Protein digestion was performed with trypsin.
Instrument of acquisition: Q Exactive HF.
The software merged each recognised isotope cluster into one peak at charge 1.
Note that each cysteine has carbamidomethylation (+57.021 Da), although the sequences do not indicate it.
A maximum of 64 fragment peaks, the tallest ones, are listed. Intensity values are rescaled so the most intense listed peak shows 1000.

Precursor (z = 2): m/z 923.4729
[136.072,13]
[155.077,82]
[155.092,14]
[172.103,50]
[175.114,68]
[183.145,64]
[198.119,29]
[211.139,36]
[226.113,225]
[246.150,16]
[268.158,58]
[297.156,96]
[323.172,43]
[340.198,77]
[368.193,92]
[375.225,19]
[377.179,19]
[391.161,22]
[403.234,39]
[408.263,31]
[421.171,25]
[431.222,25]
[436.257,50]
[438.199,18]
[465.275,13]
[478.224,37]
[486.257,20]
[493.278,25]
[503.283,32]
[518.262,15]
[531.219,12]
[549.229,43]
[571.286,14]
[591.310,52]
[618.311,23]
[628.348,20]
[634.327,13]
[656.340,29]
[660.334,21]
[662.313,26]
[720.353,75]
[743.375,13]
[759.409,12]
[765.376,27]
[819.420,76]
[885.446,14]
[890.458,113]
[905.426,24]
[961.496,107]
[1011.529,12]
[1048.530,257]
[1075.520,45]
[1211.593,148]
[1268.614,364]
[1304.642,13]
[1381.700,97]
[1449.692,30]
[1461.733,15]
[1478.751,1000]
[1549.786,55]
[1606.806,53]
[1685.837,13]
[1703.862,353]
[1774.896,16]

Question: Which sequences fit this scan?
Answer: AAPGAPLGYSAAVELTSDR
Est. probability: 0.99

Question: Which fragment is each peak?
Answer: 377.179 is y3, 478.224 is y4, 591.310 is y5, 720.353 is y6, 819.420 is y7, 890.458 is y8, 961.496 is y9, 1048.530 is y10, 1211.593 is y11, 1268.614 is y12, 1381.700 is y13, 1478.751 is y14, 1549.786 is y15, 1606.806 is y16, 1703.862 is y17, 1774.896 is y18, 297.156 is b4, 368.193 is b5, 885.446 is b10, 1461.733 is y14-NH3, 1685.837 is y17-H2O, 340.198 is a5, 323.172 is int(PGAP), 436.257 is int(PGAPL), 493.278 is int(PGAPLG), 518.262 is int(PLGYS)

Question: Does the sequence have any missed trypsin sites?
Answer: No missed sites.